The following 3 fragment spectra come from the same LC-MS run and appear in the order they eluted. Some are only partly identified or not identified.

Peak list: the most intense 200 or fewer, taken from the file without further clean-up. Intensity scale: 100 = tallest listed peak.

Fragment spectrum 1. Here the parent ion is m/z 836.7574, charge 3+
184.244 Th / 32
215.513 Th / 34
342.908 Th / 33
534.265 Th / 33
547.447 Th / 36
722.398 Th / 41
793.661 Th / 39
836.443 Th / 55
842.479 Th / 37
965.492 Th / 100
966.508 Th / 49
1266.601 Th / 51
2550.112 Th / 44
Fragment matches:
- b6, 722.398
- y8, 965.492
- b11, 1266.601
Call: ILQHMVDTQAEYIMELTDKTK with an M+1 precursor (0.60); something else (0.40)

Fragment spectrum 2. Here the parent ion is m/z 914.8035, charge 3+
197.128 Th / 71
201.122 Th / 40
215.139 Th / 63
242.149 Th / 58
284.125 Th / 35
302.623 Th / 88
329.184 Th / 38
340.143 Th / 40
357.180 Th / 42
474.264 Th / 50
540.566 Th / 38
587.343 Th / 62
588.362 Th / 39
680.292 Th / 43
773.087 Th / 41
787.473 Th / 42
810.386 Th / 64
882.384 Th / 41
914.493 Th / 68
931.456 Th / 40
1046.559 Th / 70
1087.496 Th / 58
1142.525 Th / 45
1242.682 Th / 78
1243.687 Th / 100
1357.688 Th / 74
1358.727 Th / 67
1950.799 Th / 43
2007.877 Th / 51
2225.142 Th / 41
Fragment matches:
- int(PV), 197.128
- y2-NH3, 201.122
- b2, 242.149
- a3, 329.184
- b3-NH3, 340.143
- b3, 357.180
- y4, 474.264
- y5, 587.343
- b6-H2O, 680.292
- y7, 787.473
- y9, 1046.559
- b10, 1142.525
- y11, 1242.682
- y11 iso1, 1243.687
- y12, 1357.688
Call: IQN(deam)DPEIMSILQDPVMQSILQQAK with an M+2 precursor (0.80); IQNDPEIMSILQ(deam)DPVMQSILQQAK with an M+2 precursor (0.05); something else (0.15)

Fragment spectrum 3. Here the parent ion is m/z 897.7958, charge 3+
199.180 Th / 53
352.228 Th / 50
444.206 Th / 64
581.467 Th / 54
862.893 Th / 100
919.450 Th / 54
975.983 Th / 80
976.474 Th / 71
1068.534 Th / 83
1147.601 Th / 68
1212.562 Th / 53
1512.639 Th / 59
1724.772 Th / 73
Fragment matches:
- b4, 444.206
- y15^2, 862.893
- y16^2, 919.450
- y17^2, 975.983
- y10, 1147.601
- y15, 1724.772
Call: SLQDIIAILGM(diox)DELSEADKLTVER (0.35); something else (0.65)

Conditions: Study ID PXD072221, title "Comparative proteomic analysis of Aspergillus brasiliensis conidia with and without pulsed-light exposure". Sample: Aspergillus brasiliensis CBS 101740. Experimental condition: strain: CBS 101740; material: conidia; treatment: pulsed light; dose: 1.24 J/cm2. The digestion used trypsin. The instrument used was Q Exactive HF.